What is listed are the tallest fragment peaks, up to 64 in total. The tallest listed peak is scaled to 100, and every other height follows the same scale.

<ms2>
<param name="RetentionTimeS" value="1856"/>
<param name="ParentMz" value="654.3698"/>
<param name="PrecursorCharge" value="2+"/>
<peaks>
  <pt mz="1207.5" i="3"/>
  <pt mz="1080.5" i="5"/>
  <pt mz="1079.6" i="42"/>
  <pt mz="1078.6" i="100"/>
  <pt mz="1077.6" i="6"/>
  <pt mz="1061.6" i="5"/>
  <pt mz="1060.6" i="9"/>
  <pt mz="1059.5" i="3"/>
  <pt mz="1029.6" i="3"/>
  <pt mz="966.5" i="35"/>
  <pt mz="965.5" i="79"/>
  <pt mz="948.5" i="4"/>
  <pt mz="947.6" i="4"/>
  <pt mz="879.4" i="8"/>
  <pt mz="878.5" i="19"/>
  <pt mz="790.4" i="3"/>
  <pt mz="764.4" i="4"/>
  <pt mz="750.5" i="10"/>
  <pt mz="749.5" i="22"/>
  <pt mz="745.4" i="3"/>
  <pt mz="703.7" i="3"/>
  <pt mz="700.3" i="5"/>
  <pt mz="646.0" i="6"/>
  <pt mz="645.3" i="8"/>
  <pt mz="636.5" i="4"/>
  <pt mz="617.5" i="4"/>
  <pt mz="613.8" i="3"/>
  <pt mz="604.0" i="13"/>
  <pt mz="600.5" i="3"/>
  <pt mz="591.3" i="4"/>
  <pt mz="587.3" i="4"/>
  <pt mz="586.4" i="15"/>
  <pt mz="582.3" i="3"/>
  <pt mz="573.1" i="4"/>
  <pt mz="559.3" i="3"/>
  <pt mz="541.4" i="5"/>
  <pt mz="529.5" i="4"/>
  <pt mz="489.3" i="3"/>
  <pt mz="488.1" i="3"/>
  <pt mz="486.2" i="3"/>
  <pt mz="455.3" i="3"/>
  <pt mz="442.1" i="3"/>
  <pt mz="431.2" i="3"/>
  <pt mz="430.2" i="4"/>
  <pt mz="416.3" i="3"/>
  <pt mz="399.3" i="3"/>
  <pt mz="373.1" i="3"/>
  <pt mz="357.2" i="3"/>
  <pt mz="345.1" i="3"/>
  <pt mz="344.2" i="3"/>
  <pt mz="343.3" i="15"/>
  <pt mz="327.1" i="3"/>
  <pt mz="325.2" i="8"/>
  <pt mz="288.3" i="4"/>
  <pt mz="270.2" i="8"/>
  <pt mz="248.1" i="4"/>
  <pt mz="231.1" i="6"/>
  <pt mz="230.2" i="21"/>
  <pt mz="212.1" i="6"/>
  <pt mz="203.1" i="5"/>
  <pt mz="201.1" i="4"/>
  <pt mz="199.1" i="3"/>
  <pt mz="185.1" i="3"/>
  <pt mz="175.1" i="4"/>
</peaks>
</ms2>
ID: TKLSEYGLQLR
ID confidence: 99%
Other candidates: none
Molecular formula: C58H98N16O18 | Monoisotopic mass: 1306.7245 Da | Matched intensity: 78% | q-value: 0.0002 | Residues the ladder does not order: none
Explained peaks: y1 +R 175.1, y2 +L 288.3, y3 +Q 416.3, y4 +L 529.5, y5 +G 586.4, y6 +Y 749.5, y7 +E 878.5, y8 +S 965.5, y9 +L 1078.6, y10^2 +K 604.0, b2 +TK 230.2, b3 +L 343.3, b5 +SE 559.3, y2-H2O 270.2, y3-NH3 399.3, y8-H2O 947.6, y8-NH3 948.5, y9-H2O 1060.6, b2-H2O 212.1, b3-H2O 325.2, b5-H2O 541.4, p-H2O^2 645.3, y5 M+1 587.3, y6 M+1 750.5, y7 M+1 879.4, y8 M+1 966.5, y9 M+1 1079.6

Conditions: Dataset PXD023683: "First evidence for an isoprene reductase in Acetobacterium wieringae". Sample conditions: organism: enrichment culture (Acetobacterium wieringae and Comamonas sp.); material: cells; medium: H2/bicarbonate minimal medium; treatment: no isoprene; time: 10 days. The enzyme used for digestion was trypsin. For these measurements the instrument was Orbitrap Fusion Lumos and fragmentation was done by HCD. Expect fragment mass errors of up to 0.5 m/z.